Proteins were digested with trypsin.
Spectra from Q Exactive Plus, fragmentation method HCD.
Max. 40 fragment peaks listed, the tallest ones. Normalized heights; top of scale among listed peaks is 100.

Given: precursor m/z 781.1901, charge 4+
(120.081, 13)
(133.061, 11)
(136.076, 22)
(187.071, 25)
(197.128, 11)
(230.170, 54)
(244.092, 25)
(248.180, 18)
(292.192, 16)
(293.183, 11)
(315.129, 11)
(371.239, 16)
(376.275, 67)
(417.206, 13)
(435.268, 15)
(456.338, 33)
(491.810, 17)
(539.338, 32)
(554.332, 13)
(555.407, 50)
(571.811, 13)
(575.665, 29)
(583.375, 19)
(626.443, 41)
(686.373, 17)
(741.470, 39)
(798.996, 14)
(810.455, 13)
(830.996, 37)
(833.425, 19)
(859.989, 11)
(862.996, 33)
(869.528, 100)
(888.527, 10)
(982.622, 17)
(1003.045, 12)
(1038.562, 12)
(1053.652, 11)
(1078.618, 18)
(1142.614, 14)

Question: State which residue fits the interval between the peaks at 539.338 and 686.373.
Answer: That is a gap of 147.035, so it matches methionine (M) with oxidation (residue mass 147.035).

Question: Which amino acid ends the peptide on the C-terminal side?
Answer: Lysine (K).

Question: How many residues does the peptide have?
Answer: The peptide is 21 residues long.

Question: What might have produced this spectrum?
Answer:
1. [TMT6plex]-LIVADQIADDNPQK[TMT6plex]PVLM[Oxidation]M[Oxidation]YK[TMT6plex], 0.99

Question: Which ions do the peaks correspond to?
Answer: 869.53: b6 | 376.28: y1 | 230.17: tag ion | 555.41: b3 | 626.44: b4 | 741.47: b5 | 831.00: y10-CH4SO 2+ | 456.34: b2 | 863.00: y10 2+ | 539.34: y2 | 575.67: y10 3+ | 187.07: internal AD | 244.09: internal DQ | 136.08: imm. Y | 583.38: internal PQK[TMT6plex] | 1078.62: y7-CH4SO | 982.62: b7 | 686.37: y3 | 1142.61: y7 | 417.21: y4 2+ | 571.81: y7 2+ | 197.13: internal PV | 315.13: internal ADQ | 1053.65: b8

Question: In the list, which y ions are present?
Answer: y1, y2, y3, y4, y7 and y10.

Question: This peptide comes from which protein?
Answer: ABC transporter substrate-binding protein (E8L03_09810, A0ABX6NF42), residues 278 to 298 (other genes whose proteins hold it: 1).

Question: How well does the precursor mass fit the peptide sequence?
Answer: By calculation the m/z is 781.1866, which means an error of +4.5 ppm.

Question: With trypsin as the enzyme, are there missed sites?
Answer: No missed sites.